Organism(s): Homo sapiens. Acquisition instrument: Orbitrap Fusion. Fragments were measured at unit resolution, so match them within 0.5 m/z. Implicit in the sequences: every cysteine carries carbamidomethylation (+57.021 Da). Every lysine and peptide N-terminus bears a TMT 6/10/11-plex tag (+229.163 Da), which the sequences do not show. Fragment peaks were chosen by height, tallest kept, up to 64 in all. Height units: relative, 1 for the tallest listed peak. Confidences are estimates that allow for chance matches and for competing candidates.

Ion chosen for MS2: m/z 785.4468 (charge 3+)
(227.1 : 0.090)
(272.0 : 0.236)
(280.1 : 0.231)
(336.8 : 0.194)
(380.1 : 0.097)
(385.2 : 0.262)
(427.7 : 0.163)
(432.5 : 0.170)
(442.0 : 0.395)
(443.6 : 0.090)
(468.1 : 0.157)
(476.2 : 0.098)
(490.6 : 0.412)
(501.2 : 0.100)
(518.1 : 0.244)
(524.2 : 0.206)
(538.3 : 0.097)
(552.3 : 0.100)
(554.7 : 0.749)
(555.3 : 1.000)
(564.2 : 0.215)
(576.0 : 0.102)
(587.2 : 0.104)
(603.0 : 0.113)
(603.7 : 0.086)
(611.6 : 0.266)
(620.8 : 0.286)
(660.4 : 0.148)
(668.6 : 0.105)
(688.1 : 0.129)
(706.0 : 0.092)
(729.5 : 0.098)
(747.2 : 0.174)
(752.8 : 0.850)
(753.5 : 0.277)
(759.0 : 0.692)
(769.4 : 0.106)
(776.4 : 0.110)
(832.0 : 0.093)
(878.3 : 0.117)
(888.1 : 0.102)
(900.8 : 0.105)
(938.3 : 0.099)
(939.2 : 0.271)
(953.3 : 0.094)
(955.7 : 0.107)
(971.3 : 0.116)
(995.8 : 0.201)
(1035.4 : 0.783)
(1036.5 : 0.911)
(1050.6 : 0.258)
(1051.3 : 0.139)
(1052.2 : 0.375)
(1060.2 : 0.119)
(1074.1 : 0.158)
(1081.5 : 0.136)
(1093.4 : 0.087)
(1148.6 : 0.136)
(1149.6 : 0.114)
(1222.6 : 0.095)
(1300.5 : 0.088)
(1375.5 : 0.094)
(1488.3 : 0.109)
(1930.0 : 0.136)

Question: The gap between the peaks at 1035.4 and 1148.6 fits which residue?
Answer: The spacing comes out at 113.2. That corresponds to leucine or isoleucine (L/I), residue mass 113.1.

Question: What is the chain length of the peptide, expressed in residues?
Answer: Number of residues: 16.

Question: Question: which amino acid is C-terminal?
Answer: Arginine, i.e. R.

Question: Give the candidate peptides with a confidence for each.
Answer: {"KLS[+79.9663]LPEIPSYGFLVPR": "99%"}

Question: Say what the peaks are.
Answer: 272.0 is y2, 385.2 is b3-H3PO4^2, 442.0 is b4-H3PO4^2, 490.6 is b5-H3PO4^2, 555.3 is b6-H3PO4^2, 611.6 is b7-H3PO4^2, 660.4 is b7^2 or b8-H3PO4^2, 688.1 is y12^2, 752.8 is precursor-H3PO4^3, 1035.4 is y9, 1148.6 is y10, 1149.6 is y10 iso1

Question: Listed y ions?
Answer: y2, y9, y10 and y12.

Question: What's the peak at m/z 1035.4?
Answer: m/z 1035.4: y9, the last 9 residues (PSYGFLVPR), charge 1+.

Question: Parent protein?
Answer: Cas scaffolding protein family member 4 (CASS4, Q9NQ75), residues 303 to 318.